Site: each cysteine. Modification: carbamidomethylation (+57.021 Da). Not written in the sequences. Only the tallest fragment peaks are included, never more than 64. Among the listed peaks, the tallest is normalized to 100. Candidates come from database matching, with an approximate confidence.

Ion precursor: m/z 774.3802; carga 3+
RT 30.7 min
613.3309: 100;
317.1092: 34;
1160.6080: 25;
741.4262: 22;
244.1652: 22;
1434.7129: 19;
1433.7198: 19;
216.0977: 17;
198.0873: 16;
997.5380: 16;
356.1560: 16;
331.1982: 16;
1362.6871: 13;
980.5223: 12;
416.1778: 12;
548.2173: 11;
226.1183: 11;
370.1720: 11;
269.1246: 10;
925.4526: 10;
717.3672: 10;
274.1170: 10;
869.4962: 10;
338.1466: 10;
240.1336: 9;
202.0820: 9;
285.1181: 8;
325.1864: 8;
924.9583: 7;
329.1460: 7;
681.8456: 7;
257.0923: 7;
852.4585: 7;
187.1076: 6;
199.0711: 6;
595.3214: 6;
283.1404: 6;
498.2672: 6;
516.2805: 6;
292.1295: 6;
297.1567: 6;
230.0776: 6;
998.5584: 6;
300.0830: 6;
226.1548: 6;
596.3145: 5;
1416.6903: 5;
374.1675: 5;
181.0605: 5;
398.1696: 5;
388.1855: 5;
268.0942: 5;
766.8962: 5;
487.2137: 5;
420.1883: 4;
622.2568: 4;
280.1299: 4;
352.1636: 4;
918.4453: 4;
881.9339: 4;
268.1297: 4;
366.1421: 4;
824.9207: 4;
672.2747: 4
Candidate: ASQSVSNDVAW(ox)YQQKPGQSPK (prob. 90%)
Mods: oxidation on W11
Theoretical neutral mass: 2320.1084 Da
Precursor mass error: +4.5 ppm
Measured neutral mass: 2320.119 Da
Fragment matches:
613.3309: 100 <y6>;
317.1092: 34 <int SND>;
1160.6080: 25 <y10>;
741.4262: 22 <y7>;
244.1652: 22 <y2>;
1434.7129: 19 <y12 iso1>;
1433.7198: 19 <y12>;
216.0977: 17 <int SQ>;
198.0873: 16 <int SQ-H2O>;
997.5380: 16 <y9>;
356.1560: 16 <b4-H2O>;
331.1982: 16 <y3>;
1362.6871: 13 <y11>;
980.5223: 12 <y9-NH3>;
416.1778: 12 <int VSND>;
548.2173: 11 <unassigned>;
226.1183: 11 <unassigned>;
370.1720: 11 <int PGQS>;
269.1246: 10 <b3-H2O>;
925.4526: 10 <y16^2+ iso1>;
717.3672: 10 <y12^2+>;
274.1170: 10 <int AW(ox)>;
869.4962: 10 <y8>;
338.1466: 10 <unassigned>;
240.1336: 9 <unassigned>;
202.0820: 9 <int SN>;
285.1181: 8 <unassigned>;
325.1864: 8 <unassigned>;
924.9583: 7 <y16^2+>;
329.1460: 7 <int NDV>;
681.8456: 7 <y11^2+>;
257.0923: 7 <unassigned>;
852.4585: 7 <y8-NH3>;
187.1076: 6 <int SV>;
199.0711: 6 <unassigned>;
595.3214: 6 <y6-H2O>;
283.1404: 6 <int PGQ>;
498.2672: 6 <y5-H2O>;
516.2805: 6 <y5>;
292.1295: 6 <int YQ>;
297.1567: 6 <unassigned>;
230.0776: 6 <int ND>;
998.5584: 6 <unassigned>;
300.0830: 6 <unassigned>;
226.1548: 6 <y2-H2O>;
596.3145: 5 <unassigned>;
1416.6903: 5 <y12-NH3>;
374.1675: 5 <b4>;
181.0605: 5 <unassigned>;
398.1696: 5 <unassigned>;
388.1855: 5 <int SVSN>;
268.0942: 5 <unassigned>;
766.8962: 5 <y13^2+>;
487.2137: 5 <unassigned>;
420.1883: 4 <int YQQ>;
622.2568: 4 <unassigned>;
280.1299: 4 <unassigned>;
352.1636: 4 <unassigned>;
918.4453: 4 <unassigned>;
881.9339: 4 <unassigned>;
268.1297: 4 <unassigned>;
366.1421: 4 <unassigned>;
824.9207: 4 <unassigned>;
672.2747: 4 <unassigned>

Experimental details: Peptides were generated by digestion with trypsin. Recorded with HCD fragmentation (instrument: Q Exactive).